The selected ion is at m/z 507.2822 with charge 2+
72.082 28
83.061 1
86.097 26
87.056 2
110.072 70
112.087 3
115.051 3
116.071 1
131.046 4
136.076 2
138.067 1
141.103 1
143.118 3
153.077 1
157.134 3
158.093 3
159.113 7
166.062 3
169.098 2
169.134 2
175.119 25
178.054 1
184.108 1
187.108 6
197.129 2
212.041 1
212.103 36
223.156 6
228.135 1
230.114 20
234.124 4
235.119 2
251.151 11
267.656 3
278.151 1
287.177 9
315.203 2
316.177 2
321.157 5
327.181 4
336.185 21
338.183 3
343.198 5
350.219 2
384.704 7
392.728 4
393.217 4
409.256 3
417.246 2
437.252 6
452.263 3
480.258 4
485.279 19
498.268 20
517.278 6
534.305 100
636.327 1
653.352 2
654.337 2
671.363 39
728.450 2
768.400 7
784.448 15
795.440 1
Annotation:
ion	m/z
immonium V	72.082
immonium L/I	86.097
immonium H	110.072
immonium R-NH3	112.087
b1	131.046
immonium Y	136.076
y1-NH3	158.093
int(PV-CO)	169.134
y1	175.119
int(PV)	197.129
b2-H2O	212.103
int(LH-CO)	223.156
b2	230.114
int(HP)	235.119
int(LH)	251.151
y4 2+	267.656
a3	315.203
y2-NH3	321.157
y5 2+	336.185
y2	338.183
b3	343.198
int(VLH)	350.219
y6 2+	392.728
y3	437.252
a4	452.263
b4	480.258
y4-NH3	517.278
y4	534.305
y5-NH3	654.337
y5	671.363
y6	784.448
Suggested sequence: (carb)-SVLHPVYR - highly likely, 90%
Chemical formula: C46H72N14O12
Monoisotopic mass: 1012.5454 Da
Precursor mass error: +4.4 ppm
Precursor neutral mass: 1012.550 Da
Order not shown by the fragments: none

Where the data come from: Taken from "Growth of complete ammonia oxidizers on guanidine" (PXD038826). Taxonomy: Candidatus Nitrospira inopinata. Cells lysed in urea/thiourea, reduced with DTT, alkylated with iodoacetamide, trypsin digested, desalted on C18 ZipTips; nanoLC-MS on Q Exactive HF, Orbitrap MS 350-1550 m/z at 120,000 resolution. The digest was prepared with trypsin. Spectra were recorded on Q Exactive HF using HCD fragmentation.